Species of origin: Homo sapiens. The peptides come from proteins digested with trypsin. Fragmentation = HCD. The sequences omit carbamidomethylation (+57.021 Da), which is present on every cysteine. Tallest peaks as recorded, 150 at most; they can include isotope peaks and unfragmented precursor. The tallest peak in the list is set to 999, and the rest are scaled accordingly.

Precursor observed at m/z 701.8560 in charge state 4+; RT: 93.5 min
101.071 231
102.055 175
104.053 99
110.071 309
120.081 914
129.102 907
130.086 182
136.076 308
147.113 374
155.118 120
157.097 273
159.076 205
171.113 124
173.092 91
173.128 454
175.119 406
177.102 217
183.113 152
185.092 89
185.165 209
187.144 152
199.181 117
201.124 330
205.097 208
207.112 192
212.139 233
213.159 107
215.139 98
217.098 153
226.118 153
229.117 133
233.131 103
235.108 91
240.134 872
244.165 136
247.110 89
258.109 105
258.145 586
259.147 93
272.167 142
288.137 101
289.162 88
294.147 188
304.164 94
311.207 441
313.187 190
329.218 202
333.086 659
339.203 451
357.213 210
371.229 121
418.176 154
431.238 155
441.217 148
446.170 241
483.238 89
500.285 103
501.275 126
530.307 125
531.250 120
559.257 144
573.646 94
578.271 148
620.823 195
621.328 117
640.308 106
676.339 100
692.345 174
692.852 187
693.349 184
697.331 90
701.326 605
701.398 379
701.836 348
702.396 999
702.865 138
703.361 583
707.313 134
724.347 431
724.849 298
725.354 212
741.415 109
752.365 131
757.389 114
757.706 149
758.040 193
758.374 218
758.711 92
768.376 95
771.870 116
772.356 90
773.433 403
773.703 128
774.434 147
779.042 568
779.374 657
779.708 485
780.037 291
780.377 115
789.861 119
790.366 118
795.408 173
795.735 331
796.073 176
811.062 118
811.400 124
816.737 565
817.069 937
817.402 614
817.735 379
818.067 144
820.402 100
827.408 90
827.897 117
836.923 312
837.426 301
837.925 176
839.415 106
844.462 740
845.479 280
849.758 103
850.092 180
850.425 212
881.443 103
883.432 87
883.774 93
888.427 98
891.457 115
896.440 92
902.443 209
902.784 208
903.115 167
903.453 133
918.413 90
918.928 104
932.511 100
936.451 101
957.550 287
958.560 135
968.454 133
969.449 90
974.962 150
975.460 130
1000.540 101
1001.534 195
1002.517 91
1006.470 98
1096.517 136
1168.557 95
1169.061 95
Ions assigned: 147.11 y1 +K, 294.15 y2 +M(+15.99), 441.22 y3 +F, 578.27 y4 +H, 707.31 y5 +E, 820.40 y6 +I, 1006.47 y8 +DA, 724.35 y12(2+), 483.24 y12(3+), 789.86 y13(2+) +M, 918.41 y15(2+) +EQ, 974.96 y16(2+) +L, 779.04 y20(3+), 816.74 y21(3+) +I, 849.76 y22(3+) +V, 883.43 y23(3+) +T, 902.44 y24(3+) +G, 157.10 b2 +VG, 258.15 b3 +T, 357.21 b4 +V, 130.09 y1-17, 559.26 y9-18(2+), 692.35 y12-64(2+), 240.13 b3-18, 339.20 b4-18, 891.46 b17-17(2+), 129.10 a2, 329.22 a4, 313.19 int. PSK, 371.23 int. KLE, 101.07 Imm-Q, 102.06 Imm-E, 104.05 Imm-M, 110.07 Imm-H, 120.08 Imm-F, 259.15 b3+i, 692.85 y12-64(2+)+i, 693.35 y12-64(2+)+2i, 724.85 y12(2+)+i, 725.35 y12(2+)+2i, 779.37 y20(3+)+i, 779.71 y20(3+)+2i, 780.04 y20(3+)+3i, 790.37 y13(2+)+i, 817.07 y21(3+)+i, 817.40 y21(3+)+2i, 817.74 y21(3+)+3i, 850.09 y22(3+)+i, 850.43 y22(3+)+2i, 883.77 y23(3+)+i, 902.78 y24(3+)+i, 903.12 y24(3+)+2i, 903.45 y24(3+)+3i, 975.46 y16(2+)+i
Best match: VGTVIGSNKLEQMPSKEDAIEHFM(+15.99)K
Est. probability: 99%
Competing matches: none in contention
Error: +2.3 ppm
Intensity explained: 46%
Organism: Homo sapiens
Measured neutral mass: 2803.395 Da
Order not fixed by the main ion series: G6-K9, E11-Q12, P14-E17, D18-A19